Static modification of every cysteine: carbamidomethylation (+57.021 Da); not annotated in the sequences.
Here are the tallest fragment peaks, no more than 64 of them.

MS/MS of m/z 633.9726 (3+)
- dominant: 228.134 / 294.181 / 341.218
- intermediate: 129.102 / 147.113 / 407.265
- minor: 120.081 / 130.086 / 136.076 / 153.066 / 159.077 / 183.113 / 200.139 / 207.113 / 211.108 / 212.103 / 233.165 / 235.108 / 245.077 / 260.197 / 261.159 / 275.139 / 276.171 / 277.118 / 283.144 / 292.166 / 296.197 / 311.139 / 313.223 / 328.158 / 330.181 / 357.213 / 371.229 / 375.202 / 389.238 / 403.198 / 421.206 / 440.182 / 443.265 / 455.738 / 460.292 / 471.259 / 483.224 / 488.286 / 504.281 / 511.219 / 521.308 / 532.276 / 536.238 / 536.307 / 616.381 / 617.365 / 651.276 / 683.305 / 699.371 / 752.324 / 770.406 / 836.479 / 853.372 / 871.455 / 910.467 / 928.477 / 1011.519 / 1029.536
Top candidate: YKEDFSTTGTAYFEIK, almost certain
Mods: none; Monoisotopic mass: 1898.8938 Da; Precursor mass error: +1.1 ppm; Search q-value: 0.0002
Fragment ions: 129.102 y1-H2O, 147.113 y1, 120.081 Imm-F, 136.076 Imm-Y, 699.371 y5, 260.197 y2, 770.406 y6, 536.307 y4, 928.477 y8, 130.086 y1-NH3, 211.108 b3++, 371.229 y3-H2O, 440.182 internal YFE, 292.166 b2, 389.238 y3, 871.455 y7, 910.467 y8-H2O, 403.198 b3-H2O, 536.238 b4, 455.738 y8-H2O++, 853.372 b7-H2O, 752.324 b6-H2O, 683.305 b5, 511.219 internal AYFE, 421.206 b3, 483.224 internal TAYF, 1011.519 y9-H2O, 275.139 b2-NH3

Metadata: Enzyme: trypsin. Spectrometer: Q Exactive.